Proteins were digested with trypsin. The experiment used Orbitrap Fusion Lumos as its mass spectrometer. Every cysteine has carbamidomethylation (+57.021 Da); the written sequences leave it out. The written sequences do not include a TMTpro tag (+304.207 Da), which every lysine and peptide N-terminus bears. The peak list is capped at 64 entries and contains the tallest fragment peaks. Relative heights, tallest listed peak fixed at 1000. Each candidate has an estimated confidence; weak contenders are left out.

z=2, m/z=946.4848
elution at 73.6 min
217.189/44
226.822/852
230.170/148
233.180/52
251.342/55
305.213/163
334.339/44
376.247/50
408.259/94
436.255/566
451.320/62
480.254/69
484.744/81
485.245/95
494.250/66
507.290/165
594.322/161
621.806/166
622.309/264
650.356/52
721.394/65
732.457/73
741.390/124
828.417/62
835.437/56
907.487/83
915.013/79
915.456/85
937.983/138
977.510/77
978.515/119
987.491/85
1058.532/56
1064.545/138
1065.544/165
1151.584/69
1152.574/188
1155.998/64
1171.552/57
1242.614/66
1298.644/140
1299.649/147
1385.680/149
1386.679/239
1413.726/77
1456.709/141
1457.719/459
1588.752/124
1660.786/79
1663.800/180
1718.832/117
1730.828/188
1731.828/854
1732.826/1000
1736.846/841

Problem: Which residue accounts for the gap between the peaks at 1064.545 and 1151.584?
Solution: The spacing of 87.039 matches serine (S), whose residue mass is 87.032.

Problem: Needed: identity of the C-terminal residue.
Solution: R = arginine.

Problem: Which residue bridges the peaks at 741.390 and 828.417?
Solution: The spacing comes out at 87.027. That corresponds to serine (S), residue mass 87.032.

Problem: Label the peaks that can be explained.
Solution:
* 305.21 = whole tag
* 408.26 = a1+
* 436.26 = b1+
* 480.25 = y4+
* 507.29 = b2+
* 594.32 = b3+
* 650.36 = y6+
* 721.39 = y7+
* 741.39 = b4+
* 828.42 = b5+
* 835.44 = y8+
* 915.46 = b6+
* 937.98 = p-NH3++
* 977.51 = y10+
* 1064.55 = y11+
* 1065.54 = y11+ iso1
* 1151.58 = y12+
* 1171.55 = b9+
* 1242.61 = b10+
* 1298.64 = y13+
* 1299.65 = y13+ iso1
* 1385.68 = y14+
* 1386.68 = y14+ iso1
* 1456.71 = y15+

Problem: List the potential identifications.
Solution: MASFSSAANAAVAAYR
Match confidence: 99%

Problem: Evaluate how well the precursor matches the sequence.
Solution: Error in ppm: -1.7 (calculated m/z 946.4864).

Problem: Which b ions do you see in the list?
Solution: b1, b2, b3, b4, b5, b6, b9 and b10.